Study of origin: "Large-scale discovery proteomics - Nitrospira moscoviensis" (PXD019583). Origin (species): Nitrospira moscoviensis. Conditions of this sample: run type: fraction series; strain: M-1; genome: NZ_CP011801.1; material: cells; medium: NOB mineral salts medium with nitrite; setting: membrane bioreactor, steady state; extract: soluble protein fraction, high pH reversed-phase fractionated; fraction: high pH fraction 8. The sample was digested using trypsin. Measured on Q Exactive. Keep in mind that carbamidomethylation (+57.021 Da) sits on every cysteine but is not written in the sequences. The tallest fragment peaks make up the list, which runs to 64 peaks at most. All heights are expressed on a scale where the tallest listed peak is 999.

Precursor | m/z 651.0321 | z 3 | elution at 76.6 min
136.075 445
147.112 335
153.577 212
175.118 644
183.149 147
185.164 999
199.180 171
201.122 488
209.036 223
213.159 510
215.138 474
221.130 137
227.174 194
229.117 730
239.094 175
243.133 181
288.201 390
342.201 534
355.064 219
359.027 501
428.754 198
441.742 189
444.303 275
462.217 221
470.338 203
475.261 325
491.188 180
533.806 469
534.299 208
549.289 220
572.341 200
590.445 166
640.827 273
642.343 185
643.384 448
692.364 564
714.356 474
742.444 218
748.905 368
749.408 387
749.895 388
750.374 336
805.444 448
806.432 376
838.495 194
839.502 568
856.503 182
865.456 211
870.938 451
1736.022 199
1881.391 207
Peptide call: LDILLTTDALPPRDELR
Confidence in the match: confident, 99%
Mods: none
Calculated monoisotopic mass: 1950.0786 Da
Mass error: -2.1 ppm
Matched intensity: 32%
Protein: DUF3422 domain-containing protein (NITMOv2_3590, A0A0K2GH96)
Residues: 140-156
Organism: Nitrospira moscoviensis
Peak labels:
mz,ion
175.118,y1
201.122,a2
229.117,b2
288.201,y2
342.201,b3
441.742,y7^2+
533.806,y9^2+
692.364,y12^2+
748.905,y13^2+
749.408,y13^2+ iso1
805.444,y14^2+
865.456,y7-NH3